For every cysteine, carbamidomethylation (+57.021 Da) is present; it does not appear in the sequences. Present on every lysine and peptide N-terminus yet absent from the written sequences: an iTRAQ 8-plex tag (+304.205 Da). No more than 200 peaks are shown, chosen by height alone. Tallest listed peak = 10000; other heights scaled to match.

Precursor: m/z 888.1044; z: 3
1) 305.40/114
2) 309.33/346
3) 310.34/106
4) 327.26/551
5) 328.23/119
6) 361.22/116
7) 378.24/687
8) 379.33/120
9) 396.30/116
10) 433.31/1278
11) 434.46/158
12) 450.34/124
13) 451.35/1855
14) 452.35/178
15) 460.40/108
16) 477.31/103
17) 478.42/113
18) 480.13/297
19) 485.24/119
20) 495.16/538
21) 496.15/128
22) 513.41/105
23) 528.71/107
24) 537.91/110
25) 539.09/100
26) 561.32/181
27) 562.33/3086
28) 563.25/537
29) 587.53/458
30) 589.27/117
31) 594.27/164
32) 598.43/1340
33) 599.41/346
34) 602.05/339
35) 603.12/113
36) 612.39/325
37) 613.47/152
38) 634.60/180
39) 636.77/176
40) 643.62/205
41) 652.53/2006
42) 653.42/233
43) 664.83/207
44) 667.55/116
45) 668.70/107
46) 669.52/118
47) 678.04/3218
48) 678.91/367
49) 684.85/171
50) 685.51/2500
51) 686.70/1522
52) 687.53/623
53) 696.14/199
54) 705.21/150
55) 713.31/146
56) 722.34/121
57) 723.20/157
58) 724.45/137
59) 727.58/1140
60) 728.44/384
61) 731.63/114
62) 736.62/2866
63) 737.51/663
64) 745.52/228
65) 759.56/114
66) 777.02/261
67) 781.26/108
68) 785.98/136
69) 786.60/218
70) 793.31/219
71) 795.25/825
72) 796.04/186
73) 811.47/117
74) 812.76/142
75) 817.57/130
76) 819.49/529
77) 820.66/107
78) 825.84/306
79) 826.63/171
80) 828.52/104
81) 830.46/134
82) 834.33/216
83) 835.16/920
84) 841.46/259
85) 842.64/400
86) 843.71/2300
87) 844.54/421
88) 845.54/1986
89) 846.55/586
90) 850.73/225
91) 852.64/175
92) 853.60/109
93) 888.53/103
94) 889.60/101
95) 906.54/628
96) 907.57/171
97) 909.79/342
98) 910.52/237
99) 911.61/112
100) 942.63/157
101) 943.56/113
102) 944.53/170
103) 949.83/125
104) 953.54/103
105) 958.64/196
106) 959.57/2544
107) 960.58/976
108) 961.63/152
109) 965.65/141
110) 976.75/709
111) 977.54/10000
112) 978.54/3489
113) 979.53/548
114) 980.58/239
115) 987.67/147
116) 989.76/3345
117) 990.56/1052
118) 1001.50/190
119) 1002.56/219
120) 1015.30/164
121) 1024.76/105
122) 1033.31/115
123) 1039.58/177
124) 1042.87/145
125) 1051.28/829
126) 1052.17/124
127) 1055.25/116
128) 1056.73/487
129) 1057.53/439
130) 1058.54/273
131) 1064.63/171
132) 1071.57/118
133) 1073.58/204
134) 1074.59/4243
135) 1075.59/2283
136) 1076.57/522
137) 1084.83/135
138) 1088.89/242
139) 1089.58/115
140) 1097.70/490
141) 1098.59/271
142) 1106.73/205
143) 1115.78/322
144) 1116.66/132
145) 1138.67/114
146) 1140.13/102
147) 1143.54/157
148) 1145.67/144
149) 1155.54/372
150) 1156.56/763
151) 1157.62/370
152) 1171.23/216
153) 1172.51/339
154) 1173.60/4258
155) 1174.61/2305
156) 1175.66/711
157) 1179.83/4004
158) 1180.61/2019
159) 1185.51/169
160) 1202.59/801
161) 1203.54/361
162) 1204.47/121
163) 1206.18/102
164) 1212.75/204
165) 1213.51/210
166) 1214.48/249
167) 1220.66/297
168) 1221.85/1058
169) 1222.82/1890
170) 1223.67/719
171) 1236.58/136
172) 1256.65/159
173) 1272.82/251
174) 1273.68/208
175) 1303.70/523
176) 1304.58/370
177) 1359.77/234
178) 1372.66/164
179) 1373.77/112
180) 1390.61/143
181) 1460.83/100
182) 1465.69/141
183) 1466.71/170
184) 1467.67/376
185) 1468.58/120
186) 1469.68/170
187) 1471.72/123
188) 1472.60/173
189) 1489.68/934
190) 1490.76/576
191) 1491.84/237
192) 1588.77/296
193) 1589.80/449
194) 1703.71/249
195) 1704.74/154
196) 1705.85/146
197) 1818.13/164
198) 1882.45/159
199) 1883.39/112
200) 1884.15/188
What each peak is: 433.31: b1; 434.46: b1 iso1; 451.35: y1; 452.35: y1 iso1; 562.33: b2; 563.25: b2 iso1; 598.43: y2; 599.41: y2 iso1; 652.53: b9^2; 685.51: y3; 736.62: b11-H2O^2; 745.52: b11^2; 795.25: y11^2 or b12^2; 819.49: b4; 820.66: b4 iso1; 843.71: y12^2 or b13-H2O^2; 845.54: y4; 846.55: y4 iso1; 906.54: b5; 907.57: b5 iso1; 959.57: y5; 960.58: y5 iso1; 977.54: b6; 978.54: b6 iso1; 989.76: b15^2; 1002.56: y15^2; 1051.28: y16^2; 1074.59: y6 or b7; 1115.78: y17^2; 1173.60: y7; 1174.61: y7 iso1; 1202.59: b8; 1203.54: b8 iso1; 1272.82: y8; 1273.68: y8 iso1; 1303.70: b9; 1304.58: b9 iso1; 1359.77: y9; 1489.68: b11; 1490.76: b11 iso1
Peptide call: QEPCSAPQTSVVDNCSFK (0.99)
Molecular formula: C98[13C]14H180N30[15N]2O38S2 | Mass error: -2.8 ppm | Matched intensity: 54% | Bond coverage: 15 of 17 | From protein: U5 small nuclear ribonucleoprotein TSSC4 (Tssc4, Q5XIB1) | Residues: 103-120 | Residues whose order the peaks leave open: P7-Q8, V12-D13

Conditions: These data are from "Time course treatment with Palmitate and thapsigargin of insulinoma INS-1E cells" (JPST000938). The sample was prepared from Rattus rattus. Recorded for this sample: material: INS-1E insulinoma cells; strain: INS-1E. Proteolytic enzyme: trypsin. MS instrument: LTQ Orbitrap Velos | fragmentation: CID. Fragment m/z values are accurate only to about 0.5.